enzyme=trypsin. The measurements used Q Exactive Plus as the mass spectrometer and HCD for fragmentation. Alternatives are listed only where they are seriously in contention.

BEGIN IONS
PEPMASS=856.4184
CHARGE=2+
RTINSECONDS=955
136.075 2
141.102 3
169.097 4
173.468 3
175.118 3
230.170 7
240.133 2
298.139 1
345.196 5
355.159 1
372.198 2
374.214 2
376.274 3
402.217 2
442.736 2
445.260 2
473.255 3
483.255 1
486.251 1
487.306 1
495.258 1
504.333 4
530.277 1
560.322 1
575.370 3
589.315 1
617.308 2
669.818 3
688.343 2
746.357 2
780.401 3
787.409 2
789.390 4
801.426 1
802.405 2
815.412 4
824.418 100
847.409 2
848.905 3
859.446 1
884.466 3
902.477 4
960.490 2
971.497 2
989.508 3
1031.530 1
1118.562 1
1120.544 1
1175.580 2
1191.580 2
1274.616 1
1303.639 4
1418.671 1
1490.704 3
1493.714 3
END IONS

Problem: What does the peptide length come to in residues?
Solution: Length: 16 residues.

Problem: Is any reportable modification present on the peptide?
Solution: Yes, a TMT 6/10/11-plex tag on the N-terminus and oxidation on M12.

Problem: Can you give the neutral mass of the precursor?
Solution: 1710.822 Da, which is the difference m/z − 1.00728 multiplied by 2.

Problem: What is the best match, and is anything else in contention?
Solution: [+229.1629]-DGAGSATLSMAM[+15.9949]AGAR 0.98

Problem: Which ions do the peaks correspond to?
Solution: 824.418 [precursor-CH4SO²⁺], 230.170 [whole tag], 345.196 [b1], 1303.639 [y15-CH4SO], 902.477 [b8], 789.390 [b7], 175.118 [y1], 989.508 [b9], 473.255 [b3], 884.466 [b8-H2O], 1175.580 [y13-CH4SO], 688.343 [b6], 1191.580 [b11], 617.308 [b5], 847.409 [precursor-H2O²⁺], 374.214 [y4], 960.490 [y10-CH4SO], 445.260 [a3], 402.217 [b2], 746.357 [y8-CH4SO], 971.497 [b9-H2O], 1120.544 [b10], 530.277 [b4], 1031.530 [y11-CH4SO], 1118.562 [y12-CH4SO], 589.315 [a5], 859.446 [y9-CH4SO], 1274.616 [b12-CH4SO]

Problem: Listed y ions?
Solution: y1 and y4.

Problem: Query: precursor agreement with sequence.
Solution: Compared with the calculated m/z (856.4189), the error amounts to -0.6 ppm.

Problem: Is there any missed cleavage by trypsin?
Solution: It has none.